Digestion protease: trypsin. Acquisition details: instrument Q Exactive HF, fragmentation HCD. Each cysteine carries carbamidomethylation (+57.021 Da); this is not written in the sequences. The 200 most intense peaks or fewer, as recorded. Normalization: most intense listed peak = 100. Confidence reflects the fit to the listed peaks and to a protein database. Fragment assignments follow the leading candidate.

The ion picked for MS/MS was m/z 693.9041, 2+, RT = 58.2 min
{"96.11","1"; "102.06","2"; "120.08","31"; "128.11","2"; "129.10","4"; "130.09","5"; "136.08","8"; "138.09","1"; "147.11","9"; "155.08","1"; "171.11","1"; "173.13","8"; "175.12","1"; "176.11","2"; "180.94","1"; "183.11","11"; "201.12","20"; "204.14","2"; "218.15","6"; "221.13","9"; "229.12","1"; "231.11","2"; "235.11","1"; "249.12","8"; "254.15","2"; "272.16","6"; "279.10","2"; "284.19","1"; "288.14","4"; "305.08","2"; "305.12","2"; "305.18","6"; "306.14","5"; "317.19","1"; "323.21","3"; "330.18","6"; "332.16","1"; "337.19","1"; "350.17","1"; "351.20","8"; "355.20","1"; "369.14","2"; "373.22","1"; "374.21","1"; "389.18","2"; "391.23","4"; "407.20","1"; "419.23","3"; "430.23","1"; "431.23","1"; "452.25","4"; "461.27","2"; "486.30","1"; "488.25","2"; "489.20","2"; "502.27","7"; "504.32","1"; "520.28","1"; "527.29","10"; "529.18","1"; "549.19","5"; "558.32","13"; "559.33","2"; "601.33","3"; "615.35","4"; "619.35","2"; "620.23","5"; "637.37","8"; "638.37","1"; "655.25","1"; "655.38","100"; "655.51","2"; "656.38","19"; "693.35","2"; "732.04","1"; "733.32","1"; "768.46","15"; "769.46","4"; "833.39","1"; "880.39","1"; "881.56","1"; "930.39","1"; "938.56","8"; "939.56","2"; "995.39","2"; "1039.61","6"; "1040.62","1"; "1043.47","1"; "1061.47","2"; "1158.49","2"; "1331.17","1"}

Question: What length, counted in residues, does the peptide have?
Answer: The peptide is 14 residues long.

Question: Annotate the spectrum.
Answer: 655.38 [y7+], 120.08 [immonium F], 201.12 [b2+], 656.38 [y7+ M+1], 768.46 [y8+], 558.32 [y6+], 183.11 [b2-H2O+], 221.13 [internal-TF-CO], 147.11 [y1+], 249.12 [internal-TF], 351.20 [internal-PPGV], 938.56 [y10+], 637.37 [y7-H2O+], 173.13 [a2+], 305.18 [y3+], 272.16 [internal-TGL], 330.18 [b3-H2O+], 1039.61 [y11+], 306.14 [internal-FTG], 130.09 [y1-NH3+], 129.10 [y1-H2O+], 288.14 [internal-FTG-H2O], 452.25 [internal-PPGVT], 769.46 [y8+ M+1], 601.33 [b6-H2O+], 419.23 [internal-FTGL], 559.33 [y6+ M+1], 461.27 [y5+], 254.15 [internal-PGV], 939.56 [y10+ M+1], 231.11 [internal-TF-H2O], 619.35 [b6+], 204.14 [y2+], 488.25 [b5-H2O+], 332.16 [internal-TFT-H2O], 171.11 [internal-GL], 407.20 [internal-TFTG], 155.08 [internal-PG], 350.17 [internal-TFT], 638.37 [y7-H2O+ M+1], 431.23 [b4-H2O+], 881.56 [y9+], 1040.62 [y11+ M+1], 355.20 [internal-PGVT]

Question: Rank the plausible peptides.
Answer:
- VTFTGLLPPGVTGK, probability 0.99

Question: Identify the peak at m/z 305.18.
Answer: At m/z 305.18 the ion is y3+, which denotes the last 3 residues (TGK), charge 1+.

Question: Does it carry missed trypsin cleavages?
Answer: No.

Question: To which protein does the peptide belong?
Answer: Homoaconitase, mitochondrial (SMACR_05116, A0A8S8ZMY5), residues 234 to 247.